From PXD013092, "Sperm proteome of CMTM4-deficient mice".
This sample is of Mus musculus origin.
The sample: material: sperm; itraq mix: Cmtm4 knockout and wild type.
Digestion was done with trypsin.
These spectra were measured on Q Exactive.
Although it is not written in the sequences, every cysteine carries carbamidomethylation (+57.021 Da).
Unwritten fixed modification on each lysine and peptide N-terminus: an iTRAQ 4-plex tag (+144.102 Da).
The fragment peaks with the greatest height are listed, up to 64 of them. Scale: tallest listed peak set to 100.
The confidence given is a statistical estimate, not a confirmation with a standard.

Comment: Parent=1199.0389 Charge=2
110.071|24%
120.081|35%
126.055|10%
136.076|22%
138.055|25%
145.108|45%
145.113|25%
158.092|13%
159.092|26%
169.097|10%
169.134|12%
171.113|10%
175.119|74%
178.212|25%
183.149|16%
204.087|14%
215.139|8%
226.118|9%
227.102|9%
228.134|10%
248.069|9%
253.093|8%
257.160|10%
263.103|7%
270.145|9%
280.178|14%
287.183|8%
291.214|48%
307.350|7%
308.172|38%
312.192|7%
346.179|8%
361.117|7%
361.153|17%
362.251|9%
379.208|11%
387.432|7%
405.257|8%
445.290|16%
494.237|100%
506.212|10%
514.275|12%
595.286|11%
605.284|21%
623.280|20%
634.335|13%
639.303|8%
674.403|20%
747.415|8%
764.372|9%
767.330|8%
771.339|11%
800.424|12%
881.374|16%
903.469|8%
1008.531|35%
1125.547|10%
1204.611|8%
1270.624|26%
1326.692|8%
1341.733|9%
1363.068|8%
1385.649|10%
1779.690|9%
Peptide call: YADESGNMDFDNFISCLVR
How sure: very strong
Theoretical neutral mass: 2396.0535 Da | Matched intensity: 51% | Taxon: Mus musculus | Precursor neutral mass: 2396.063 Da | Stretches of unproven order: S5-G6, F10-D11, N12-F13, S15-V18
Peak assignments: 494.24: b3; 175.12: y1; 145.11: cleaved tag; 308.17: b1; 120.08: Imm-F; 1008.53: y8; 1270.62: y10; 136.08: Imm-Y; 623.28: b4; 361.15: internal ISC; 881.37: b7; 280.18: a1; 634.34: y5; 158.09: y1-NH3; 595.29: a4; 379.21: b2; 257.16: y2-NH3; 1385.65: y11; 248.07: internal SC; 747.42: y6; 767.33: b6; 361.12: internal NMD; 263.10: internal DF